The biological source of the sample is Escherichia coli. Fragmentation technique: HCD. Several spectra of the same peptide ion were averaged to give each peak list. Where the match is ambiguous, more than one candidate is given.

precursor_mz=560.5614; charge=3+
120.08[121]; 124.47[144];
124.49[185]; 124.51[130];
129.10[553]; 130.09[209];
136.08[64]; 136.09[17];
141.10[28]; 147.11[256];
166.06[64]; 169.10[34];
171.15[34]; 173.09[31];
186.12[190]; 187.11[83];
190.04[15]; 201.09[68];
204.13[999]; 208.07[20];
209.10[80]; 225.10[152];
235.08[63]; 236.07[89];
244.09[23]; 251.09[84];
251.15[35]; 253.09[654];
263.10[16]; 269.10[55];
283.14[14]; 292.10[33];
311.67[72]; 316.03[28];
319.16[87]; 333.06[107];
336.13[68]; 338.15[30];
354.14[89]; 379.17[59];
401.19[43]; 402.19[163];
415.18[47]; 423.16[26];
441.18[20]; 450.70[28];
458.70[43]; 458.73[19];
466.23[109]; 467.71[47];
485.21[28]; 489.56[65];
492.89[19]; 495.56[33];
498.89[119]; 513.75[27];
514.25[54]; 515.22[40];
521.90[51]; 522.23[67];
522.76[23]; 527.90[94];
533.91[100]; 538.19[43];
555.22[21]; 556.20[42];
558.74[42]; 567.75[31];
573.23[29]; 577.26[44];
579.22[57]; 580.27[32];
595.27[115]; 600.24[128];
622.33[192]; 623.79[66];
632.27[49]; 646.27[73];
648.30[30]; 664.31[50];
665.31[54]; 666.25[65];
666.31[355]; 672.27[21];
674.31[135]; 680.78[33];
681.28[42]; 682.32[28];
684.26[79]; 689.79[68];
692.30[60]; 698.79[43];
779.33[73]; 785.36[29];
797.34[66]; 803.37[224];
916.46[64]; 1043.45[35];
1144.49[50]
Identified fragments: 120.08 immonium F, 129.10 y1-H2O, 130.09 y1-NH3, 147.11 y1, 173.09 internal-AE-CO, 186.12 y2-H2O, 187.11 y2-NH3, 201.09 internal-AE, 204.13 y2, 209.10 internal-HA, 225.10 a2, 235.08 b2-H2O, 244.09 internal-DQ, 251.15 internal-LH, 253.09 b2, 263.10 internal-FD, 319.16 y3, 336.13 b3-H2O, 338.15 internal-HAE, 354.14 b3, 402.19 y7^2+, 423.16 b4-H3PO4, 458.70 b8-H3PO4^2+, 458.73 y8^2+, 466.23 y4, 485.21 internal-HAEF, 513.75 y9-H2O^2+, 514.25 y9-NH3^2+, 522.76 y9^2+, 527.90 parent-H3PO4^3+, 538.19 b5-H3PO4, 558.74 b10-H3PO4^2+, 577.26 y5-H2O, 580.27 y10^2+, 595.27 y5, 632.27 b11-H3PO4^2+, 648.30 y6-H2O, 665.31 y12-H3PO4^2+, 666.25 b6-H3PO4, 666.31 y6, 689.79 b12-H3PO4^2+, 779.33 b7-H3PO4, 785.36 y7-H2O, 803.37 y7, 916.46 y8
Peptide matches:
  DHTS(ph)DQLHAEFDGK: moderate, 70%
  DHT(ph)SDQLHAEFDGK: very low, 30%
The site of the modification is ambiguous.
Source protein: Lysine--tRNA ligase (lysS, P0A8N3)
Taxon: Escherichia coli